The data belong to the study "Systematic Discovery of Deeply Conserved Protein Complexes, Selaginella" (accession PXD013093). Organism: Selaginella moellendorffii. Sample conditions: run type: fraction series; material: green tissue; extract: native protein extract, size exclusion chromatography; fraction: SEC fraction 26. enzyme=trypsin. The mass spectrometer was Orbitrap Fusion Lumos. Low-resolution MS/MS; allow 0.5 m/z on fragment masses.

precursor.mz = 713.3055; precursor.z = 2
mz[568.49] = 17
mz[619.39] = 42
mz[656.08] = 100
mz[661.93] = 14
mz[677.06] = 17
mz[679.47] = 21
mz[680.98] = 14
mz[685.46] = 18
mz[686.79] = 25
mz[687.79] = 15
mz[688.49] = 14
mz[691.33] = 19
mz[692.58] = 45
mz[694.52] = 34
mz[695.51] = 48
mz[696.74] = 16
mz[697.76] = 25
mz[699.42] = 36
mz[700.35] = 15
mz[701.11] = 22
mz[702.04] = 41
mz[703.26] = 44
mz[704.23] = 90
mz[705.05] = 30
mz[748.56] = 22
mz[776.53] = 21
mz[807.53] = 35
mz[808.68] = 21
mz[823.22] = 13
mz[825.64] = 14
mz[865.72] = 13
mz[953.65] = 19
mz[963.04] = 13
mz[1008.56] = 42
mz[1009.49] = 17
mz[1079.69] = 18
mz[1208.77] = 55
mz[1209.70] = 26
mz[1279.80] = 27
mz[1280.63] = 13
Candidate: DRTMDEMEAEAK 98%
Chemical formula: C55H92N16O24S2; Bond coverage: 7 of 11; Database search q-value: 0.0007; Precursor neutral mass: 1424.596 Da; Residues whose order the peaks leave open: R2-D5, M7-E8
Assigned peaks:
- y7, 807.53
- y11^2+, 656.08
- b5, 619.39
- b6, 748.56
- b8, 1008.56
- b9, 1079.69
- b10, 1208.77
- b11, 1279.80
- p-18^2+, 704.23
- y7 isotope, 808.68
- b8 isotope, 1009.49
- b10 isotope, 1209.70
- b11 isotope, 1280.63